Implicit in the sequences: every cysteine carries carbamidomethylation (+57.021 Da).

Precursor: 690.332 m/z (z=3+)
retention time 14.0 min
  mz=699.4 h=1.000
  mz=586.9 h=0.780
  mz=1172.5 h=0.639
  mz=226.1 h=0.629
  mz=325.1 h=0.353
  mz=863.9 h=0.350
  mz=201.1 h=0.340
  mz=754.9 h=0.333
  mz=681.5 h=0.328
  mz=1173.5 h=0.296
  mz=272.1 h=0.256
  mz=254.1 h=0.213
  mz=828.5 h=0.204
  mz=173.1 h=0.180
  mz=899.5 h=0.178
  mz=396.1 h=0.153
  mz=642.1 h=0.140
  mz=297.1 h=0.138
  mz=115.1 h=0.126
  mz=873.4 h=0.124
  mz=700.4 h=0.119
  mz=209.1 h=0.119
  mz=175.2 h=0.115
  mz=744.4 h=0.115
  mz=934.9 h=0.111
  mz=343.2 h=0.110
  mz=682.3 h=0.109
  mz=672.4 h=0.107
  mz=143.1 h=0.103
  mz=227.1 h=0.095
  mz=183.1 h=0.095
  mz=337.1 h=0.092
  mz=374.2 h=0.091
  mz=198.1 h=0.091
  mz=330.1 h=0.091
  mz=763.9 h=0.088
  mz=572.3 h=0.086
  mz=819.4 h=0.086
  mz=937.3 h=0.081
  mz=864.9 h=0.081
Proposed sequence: EAAAAEEPQPSDEGDVVAKR - 99%
PTMs: none
Molecular formula: C85H137N25O35
Theoretical neutral mass: 2067.9709 Da
Bond coverage: 12 of 19
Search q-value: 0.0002
Source protein: LD15904p (pzg, Q9VP57)
Residues: 712-731
Assigned peaks:
  mz=699.4 h=1.000 assignment=y13^2+
  mz=586.9 h=0.780 assignment=y11^2+
  mz=1172.5 h=0.639 assignment=y11
  mz=226.1 h=0.629 assignment=?
  mz=325.1 h=0.353 assignment=b4-H2O
  mz=863.9 h=0.350 assignment=y16^2+
  mz=201.1 h=0.340 assignment=b2
  mz=754.9 h=0.333 assignment=y14-H2O^2+
  mz=681.5 h=0.328 assignment=?
  mz=1173.5 h=0.296 assignment=y11 isotope
  mz=272.1 h=0.256 assignment=b3
  mz=254.1 h=0.213 assignment=b3-H2O
  mz=828.5 h=0.204 assignment=y15^2+
  mz=173.1 h=0.180 assignment=a2
  mz=899.5 h=0.178 assignment=y17^2+
  mz=396.1 h=0.153 assignment=b5-H2O
  mz=642.1 h=0.140 assignment=?
  mz=297.1 h=0.138 assignment=?
  mz=115.1 h=0.126 assignment=?
  mz=873.4 h=0.124 assignment=y8
  mz=700.4 h=0.119 assignment=?
  mz=209.1 h=0.119 assignment=?
  mz=175.2 h=0.115 assignment=y1
  mz=744.4 h=0.115 assignment=y7
  mz=934.9 h=0.111 assignment=y18^2+
  mz=343.2 h=0.110 assignment=b4
  mz=682.3 h=0.109 assignment=?
  mz=672.4 h=0.107 assignment=b7
  mz=143.1 h=0.103 assignment=?
  mz=227.1 h=0.095 assignment=?
  mz=183.1 h=0.095 assignment=b2-H2O
  mz=337.1 h=0.092 assignment=?
  mz=374.2 h=0.091 assignment=y3
  mz=198.1 h=0.091 assignment=?
  mz=330.1 h=0.091 assignment=?
  mz=763.9 h=0.088 assignment=y14^2+
  mz=572.3 h=0.086 assignment=y5
  mz=819.4 h=0.086 assignment=y15-H2O^2+
  mz=937.3 h=0.081 assignment=?
  mz=864.9 h=0.081 assignment=?

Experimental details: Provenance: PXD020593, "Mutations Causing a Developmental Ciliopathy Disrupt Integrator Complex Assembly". Species listed for the study: Drosophila melanogaster and Homo sapiens. The digesting enzyme was trypsin. Source instrument: Orbitrap Fusion. Fragment masses are of low resolution, good to about 0.5 m/z.